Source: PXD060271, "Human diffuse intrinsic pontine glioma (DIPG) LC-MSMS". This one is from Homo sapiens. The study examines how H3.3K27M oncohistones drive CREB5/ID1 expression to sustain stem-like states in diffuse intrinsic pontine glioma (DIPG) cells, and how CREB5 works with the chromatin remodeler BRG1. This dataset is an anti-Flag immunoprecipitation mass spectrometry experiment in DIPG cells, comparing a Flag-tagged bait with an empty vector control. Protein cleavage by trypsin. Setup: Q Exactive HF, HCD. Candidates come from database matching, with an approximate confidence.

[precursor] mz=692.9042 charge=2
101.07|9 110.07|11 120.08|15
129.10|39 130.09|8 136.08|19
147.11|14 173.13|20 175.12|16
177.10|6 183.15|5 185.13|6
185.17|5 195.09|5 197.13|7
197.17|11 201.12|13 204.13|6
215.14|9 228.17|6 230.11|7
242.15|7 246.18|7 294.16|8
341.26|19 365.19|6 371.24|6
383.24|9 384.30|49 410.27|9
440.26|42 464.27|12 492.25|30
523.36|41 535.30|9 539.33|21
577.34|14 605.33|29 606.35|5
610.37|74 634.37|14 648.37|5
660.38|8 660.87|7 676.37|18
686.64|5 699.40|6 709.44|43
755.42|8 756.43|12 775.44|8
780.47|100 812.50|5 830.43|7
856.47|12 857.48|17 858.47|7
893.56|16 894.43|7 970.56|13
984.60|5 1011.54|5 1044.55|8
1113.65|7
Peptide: KVLC[+47.9847]LAVAVGHVK (very likely)
PTMs: trioxidation on C4
Chemical formula: C61H109N17O17S
Monoisotopic mass: 1383.7908 Da
Share of listed intensity explained: 58%
Cleavages seen: 11 of 12
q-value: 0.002
Protein match: Large ribosomal subunit protein uL1 (RPL10A, P62906)
Position in protein: 161-173
Observed mass: 1383.794 Da
Marked peaks: Imm-H (110.07), y1-H2O (129.10), y1-NH3 (130.09), y1 (147.11), int LA (185.13), int GH (195.09), b2 (228.17), int AVA (242.15), y2 (246.18), int VGH (294.16), b3 (341.26), int AVGH (365.19), y3 (383.24), y4 (440.26), b9-H2O²⁺ (464.27), b4 (492.25), y5 (539.33), a5 (577.34), b5 (605.33), y6 (610.37), a6 (648.37), b6 (676.37), y7 (709.44), b7 (775.44), y8 (780.47), y9 (893.56), y10 (1044.55)